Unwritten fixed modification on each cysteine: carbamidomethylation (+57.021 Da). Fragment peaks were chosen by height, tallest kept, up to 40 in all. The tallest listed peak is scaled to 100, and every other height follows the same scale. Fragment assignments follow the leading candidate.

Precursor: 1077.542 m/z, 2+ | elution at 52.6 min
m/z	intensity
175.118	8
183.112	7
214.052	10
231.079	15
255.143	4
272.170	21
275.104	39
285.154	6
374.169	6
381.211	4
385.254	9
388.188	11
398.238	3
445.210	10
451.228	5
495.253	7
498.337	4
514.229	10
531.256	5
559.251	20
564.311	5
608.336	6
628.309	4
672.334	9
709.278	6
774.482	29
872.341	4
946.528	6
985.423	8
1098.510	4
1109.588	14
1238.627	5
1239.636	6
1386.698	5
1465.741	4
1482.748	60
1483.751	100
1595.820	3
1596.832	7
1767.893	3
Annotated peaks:
175.12,y1
272.17,y2
385.25,y3
498.34,y4
774.48,y6
946.53,y8
1109.59,y9
1238.63,y10
1482.75,y12
275.10,b2
388.19,b3
445.21,b4
559.25,b5
672.33,b6
255.14,y2-NH3
531.26,a5
285.15,int LGN
374.17,int PFE
398.24,int LGNI
709.28,int PFEYGD
1239.64,y10 M+1
1483.75,y12 M+1
Assignment: [Acetyl]-TMLGNIPFEYGDYLIIPR
Chance of being right: 85%
Modifications: acetylation on the N-terminus
Intensity explained: 78%
Bond coverage: 13 of 17
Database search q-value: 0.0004
Protein: Homogentisate 1,2-dioxygenase (Fjoh_0728, A5FM05)
Protein positions: 136-153
Taxon: Flavobacterium johnsoniae
Neutral mass: 2153.069 Da
Residues the ladder does not order: T1-M2, P7-F8, G11-D12, Y13-L14

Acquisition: Sample species: Flavobacterium johnsoniae UW101. Sample details: strain: UW101; material: soluble fraction; extract: SDS-PAGE gel bands, trypsin digest. Digestion was done with trypsin. Instrument for these spectra: Orbitrap Fusion Lumos.